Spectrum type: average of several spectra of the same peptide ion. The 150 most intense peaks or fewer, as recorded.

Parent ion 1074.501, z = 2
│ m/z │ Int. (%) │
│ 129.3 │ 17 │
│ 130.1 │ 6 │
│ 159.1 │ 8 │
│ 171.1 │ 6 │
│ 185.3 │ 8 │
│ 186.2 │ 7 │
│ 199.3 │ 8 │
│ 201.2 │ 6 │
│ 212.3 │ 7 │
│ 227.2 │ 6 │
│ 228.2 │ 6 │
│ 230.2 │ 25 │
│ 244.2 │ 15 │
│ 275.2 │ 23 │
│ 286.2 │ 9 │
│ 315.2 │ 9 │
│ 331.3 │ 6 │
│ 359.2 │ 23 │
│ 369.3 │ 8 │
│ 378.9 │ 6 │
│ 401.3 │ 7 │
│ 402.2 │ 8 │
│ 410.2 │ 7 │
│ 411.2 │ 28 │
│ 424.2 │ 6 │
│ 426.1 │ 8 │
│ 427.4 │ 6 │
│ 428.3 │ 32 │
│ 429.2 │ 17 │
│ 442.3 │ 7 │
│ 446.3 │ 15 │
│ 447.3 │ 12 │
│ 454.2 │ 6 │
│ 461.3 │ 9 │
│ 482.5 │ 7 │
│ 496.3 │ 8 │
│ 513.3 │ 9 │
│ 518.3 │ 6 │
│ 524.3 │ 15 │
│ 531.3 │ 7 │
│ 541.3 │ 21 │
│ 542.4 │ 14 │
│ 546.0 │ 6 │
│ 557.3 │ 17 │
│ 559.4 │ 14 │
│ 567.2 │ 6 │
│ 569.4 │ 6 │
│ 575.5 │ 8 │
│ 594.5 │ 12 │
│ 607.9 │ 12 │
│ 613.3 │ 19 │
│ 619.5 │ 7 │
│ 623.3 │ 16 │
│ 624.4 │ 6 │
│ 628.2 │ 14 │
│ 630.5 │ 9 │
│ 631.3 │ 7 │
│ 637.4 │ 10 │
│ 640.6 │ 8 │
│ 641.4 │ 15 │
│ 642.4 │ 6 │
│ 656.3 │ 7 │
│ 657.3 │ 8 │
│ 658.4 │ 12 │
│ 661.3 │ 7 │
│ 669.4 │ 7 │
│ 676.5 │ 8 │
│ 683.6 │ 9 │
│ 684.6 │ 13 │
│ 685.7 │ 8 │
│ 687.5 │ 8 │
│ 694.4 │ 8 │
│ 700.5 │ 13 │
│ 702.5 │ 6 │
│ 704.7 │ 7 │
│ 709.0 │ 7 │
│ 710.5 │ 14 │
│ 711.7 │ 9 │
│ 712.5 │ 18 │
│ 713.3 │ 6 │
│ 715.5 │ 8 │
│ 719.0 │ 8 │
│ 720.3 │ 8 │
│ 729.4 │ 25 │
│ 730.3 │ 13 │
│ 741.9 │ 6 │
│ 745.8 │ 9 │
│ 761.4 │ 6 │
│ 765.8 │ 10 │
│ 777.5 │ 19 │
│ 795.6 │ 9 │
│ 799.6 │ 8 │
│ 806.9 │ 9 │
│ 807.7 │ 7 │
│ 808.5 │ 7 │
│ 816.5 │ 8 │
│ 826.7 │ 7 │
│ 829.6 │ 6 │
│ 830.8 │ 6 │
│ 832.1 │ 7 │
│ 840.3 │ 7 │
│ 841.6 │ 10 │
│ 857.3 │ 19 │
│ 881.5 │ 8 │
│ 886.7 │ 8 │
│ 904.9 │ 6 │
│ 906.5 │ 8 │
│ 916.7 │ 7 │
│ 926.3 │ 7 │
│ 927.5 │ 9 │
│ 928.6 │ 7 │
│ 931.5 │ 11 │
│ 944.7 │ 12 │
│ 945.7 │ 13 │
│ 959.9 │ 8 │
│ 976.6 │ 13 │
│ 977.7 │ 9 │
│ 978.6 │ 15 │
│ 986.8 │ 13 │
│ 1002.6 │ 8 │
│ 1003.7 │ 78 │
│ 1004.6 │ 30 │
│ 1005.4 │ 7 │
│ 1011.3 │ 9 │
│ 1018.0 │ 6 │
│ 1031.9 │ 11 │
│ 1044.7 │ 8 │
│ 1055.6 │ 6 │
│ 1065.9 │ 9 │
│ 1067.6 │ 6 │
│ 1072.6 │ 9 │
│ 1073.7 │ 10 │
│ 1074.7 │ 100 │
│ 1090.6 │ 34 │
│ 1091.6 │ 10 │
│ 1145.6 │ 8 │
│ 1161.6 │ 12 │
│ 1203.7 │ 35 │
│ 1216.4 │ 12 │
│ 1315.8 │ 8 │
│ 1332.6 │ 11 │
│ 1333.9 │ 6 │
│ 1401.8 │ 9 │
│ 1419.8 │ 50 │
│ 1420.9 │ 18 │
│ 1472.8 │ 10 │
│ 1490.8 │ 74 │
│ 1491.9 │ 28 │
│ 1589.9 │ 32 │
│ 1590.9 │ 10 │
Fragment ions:
  275.2 y2 +KK
  447.3 y4 +GD
  676.5 y6 +ND
  777.5 y7 +T
  906.5 y8 +E
  1003.7 y9 +P
  1090.6 y10 +S
  546.0 y10^2
  1203.7 y11 +L
  1419.8 y13 +SE
  710.5 y13^2
  1490.8 y14 +A
  1589.9 y15 +V
  795.6 y15^2
  230.2 b2 +DN
  359.2 b3 +E
  446.3 b4 +S
  559.4 b5 +L
  658.4 b6 +V
  729.4 b7 +A
  816.5 b8 +S
  945.7 b9 +E
  1145.6 b11 +LS
  1472.8 b14 +PET
  212.3 b2-H2O
  428.3 b4-H2O
  541.3 b5-H2O
  641.4 b6-NH3
  712.5 b7-NH3
  927.5 b9-H2O
  331.3 a3
  531.3 a5
  1065.9 precursor-H2O^2
  642.4 b6-NH3+i
  713.3 b7-NH3+i
  730.3 b7+i
  1004.6 y9+i
  1091.6 y10+i
  1420.9 y13+i
  1491.9 y14+i
  1590.9 y15+i
Potential peptides:
1) DNESLVASELSPETNDGDKK, probability 99%
Formula: C87H142N24O39 | Share of listed intensity explained: 43% | Order not shown by the fragments: D1-N2, N15-D16, G17-D18

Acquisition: The sample was sourced from Zea mays. Dissociation method: HCD. Low-resolution MS/MS; allow 0.5 m/z on fragment masses.